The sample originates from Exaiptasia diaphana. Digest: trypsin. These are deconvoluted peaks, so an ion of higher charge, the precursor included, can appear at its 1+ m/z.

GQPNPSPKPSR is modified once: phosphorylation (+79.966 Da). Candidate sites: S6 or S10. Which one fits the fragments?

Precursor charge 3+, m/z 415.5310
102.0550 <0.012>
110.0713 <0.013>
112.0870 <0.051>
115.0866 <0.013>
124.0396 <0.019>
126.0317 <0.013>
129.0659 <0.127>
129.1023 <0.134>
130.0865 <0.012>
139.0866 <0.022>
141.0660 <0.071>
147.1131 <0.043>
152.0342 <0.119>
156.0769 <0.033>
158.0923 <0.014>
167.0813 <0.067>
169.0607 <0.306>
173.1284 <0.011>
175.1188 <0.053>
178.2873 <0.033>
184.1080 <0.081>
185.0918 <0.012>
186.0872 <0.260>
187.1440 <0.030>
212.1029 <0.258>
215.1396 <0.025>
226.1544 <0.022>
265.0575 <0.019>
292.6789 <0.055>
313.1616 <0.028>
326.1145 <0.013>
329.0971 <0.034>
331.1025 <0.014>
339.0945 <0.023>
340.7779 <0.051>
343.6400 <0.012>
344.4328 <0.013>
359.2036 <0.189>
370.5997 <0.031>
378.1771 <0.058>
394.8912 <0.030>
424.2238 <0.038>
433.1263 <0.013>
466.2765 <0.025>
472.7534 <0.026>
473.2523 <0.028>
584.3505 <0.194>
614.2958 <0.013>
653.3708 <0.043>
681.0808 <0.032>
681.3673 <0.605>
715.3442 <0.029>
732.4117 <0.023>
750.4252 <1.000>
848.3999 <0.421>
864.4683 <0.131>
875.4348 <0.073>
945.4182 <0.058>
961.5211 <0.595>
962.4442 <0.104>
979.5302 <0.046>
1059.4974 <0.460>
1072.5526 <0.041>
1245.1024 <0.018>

The modification is located at S6, i.e. GQPNPS[Phospho]PKPSR. Take y5(2+) at 292.6789, y3 at 359.2036 and y5 at 584.3505: this evidence fits S6 and not S10.

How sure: 0.99
Matched peaks: {"y7-H3PO4": 750.4252, "y9-H3PO4": 961.5211, "y9": 1059.4974, "y7": 848.3999, "b2-NH3": 169.0607, "b2": 186.0872, "int(PN)": 212.1029, "y5": 584.3505, "y3": 359.2036, "y8-H3PO4": 864.4683, "y8": 962.4442, "int(PN-CO)": 184.1080, "int(PS-H2O)": 167.0813, "y8-NH3": 945.4182, "y5(2+)": 292.6789, "y1": 175.1188, "immonium R-NH3": 112.0870, "y6-H3PO4": 653.3708, "int(PK)": 226.1544, "int(PS[Phospho])": 265.0575, "a2": 158.0923, "int(PS)": 185.0918}